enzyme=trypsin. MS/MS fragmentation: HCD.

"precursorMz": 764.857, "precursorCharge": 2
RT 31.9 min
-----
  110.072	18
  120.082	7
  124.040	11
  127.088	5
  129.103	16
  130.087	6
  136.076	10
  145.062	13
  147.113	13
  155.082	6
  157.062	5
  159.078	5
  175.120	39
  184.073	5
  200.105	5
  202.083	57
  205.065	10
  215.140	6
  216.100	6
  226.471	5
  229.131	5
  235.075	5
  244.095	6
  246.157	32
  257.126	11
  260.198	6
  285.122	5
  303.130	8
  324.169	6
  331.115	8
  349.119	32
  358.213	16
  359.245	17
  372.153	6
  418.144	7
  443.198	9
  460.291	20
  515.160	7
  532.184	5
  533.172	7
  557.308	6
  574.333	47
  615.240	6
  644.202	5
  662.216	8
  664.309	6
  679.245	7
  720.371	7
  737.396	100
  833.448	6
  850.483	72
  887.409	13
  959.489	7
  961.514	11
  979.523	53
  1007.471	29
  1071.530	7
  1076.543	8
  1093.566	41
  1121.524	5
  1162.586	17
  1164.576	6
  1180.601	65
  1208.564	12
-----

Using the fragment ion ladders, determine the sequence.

The uncharged mass of the precursor at m/z 764.857 (2+) is 1527.699 Da.

y ladder (C-terminus first), start = water + proton (19.018):
y1 175.120: +156.102 = R
y2 246.157: +71.037 = A
y3 359.245: +113.088 = L/I
y4 460.291: +101.046 = T
y5 574.333: +114.042 = N
y6 737.396: +163.063 = Y
y7 850.483: +113.087 = L/I
y8 979.523: +129.040 = E
y9 1093.566: +114.043 = N
y10 1180.601: +87.035 = S
Subtracting the last y ion from MH+: 348.11 = a stretch of undetermined residues

Beginning at a proton (1.007), read the b ions from the N-terminus:
b2 145.062: +144.055 = a gap, perhaps G + S
b3 202.083: +57.021 = G
b4 349.119: +147.036 = M(+15.99)
b 679.245: +330.126 = a stretch of undetermined residues

Sequence with mass gaps: [gap 144.055]GM[Oxidation]SNELYNTLAR. Read L as L or I.

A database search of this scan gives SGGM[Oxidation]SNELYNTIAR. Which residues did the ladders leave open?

SG weighs 144.053, for the gap of 144.055.
Peptide mass: 1527.699 Da (calculated).

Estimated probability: 99%
Marked peaks: imm. Y (136.076), b2 (145.062), y1 (175.120), b3-18 (184.073), b3 (202.083), int. GM[Oxidation] (205.065), int. TI (215.140), int. NT (216.100), y2-17 (229.131), int. M[Oxidation]S (235.075), int. NE (244.095), y2 (246.157), b4-64 (285.122), b4 (349.119), y3 (359.245), b5-64 (372.153), b5-18 (418.144), y4 (460.291), b6-18 (532.184), b6-17 (533.172), y5-17 (557.308), y5 (574.333), b7-64 (615.240), b7-17 (662.216), b7 (679.245), y6-17 (720.371), y6 (737.396), y7-17 (833.448), y7 (850.483), y8-18 (961.514), y8 (979.523), y9-17 (1076.543), y9 (1093.566), y10-18 (1162.586), y10 (1180.601)